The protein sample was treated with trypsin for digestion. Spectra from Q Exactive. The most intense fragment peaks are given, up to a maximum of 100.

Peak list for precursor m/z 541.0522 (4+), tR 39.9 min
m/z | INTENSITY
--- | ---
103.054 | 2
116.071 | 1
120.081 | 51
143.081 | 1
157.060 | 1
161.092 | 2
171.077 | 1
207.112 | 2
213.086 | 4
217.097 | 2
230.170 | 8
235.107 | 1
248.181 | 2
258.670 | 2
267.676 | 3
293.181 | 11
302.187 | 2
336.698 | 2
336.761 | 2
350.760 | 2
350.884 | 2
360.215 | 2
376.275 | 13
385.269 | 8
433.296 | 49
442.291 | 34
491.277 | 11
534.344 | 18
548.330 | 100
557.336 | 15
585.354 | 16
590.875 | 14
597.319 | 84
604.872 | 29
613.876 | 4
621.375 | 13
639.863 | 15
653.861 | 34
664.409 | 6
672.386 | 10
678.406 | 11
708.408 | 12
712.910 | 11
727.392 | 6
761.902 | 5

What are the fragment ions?
376.275 (y1+ +K[+229.1629]) | 433.296 (y2+ +G) | 534.344 (y3+ +T) | 267.676 (y3++) | 621.375 (y4+ +S) | 708.408 (y5+ +S) | 350.760 (b2++ +[+229.1629]-K[+229.1629]L) | 491.277 (b4++ +S[+79.9663]N) | 597.319 (b6++ +PD) | 653.861 (b7++ +I) | 727.392 (b8++ +F) | 258.670 (y3-H2O++) | 302.187 (y4-H2O++) | 385.269 (b3-H3PO4++) | 442.291 (b4-H3PO4++) | 548.330 (b6-H3PO4++) | 604.872 (b7-H3PO4++) | 678.406 (b8-H3PO4++) | 761.902 (b9-H2O++) | 207.112 (int(FS-CO)) | 213.086 (int(PD)) | 217.097 (int(FS-H2O)) | 235.107 (int(FS)) | 120.081 (immonium F) | 230.170 (tag ion)

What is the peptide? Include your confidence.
{"[+229.1629]-K[+229.1629]LS[+79.9663]NPDIFSSTGK[+229.1629]": "high"}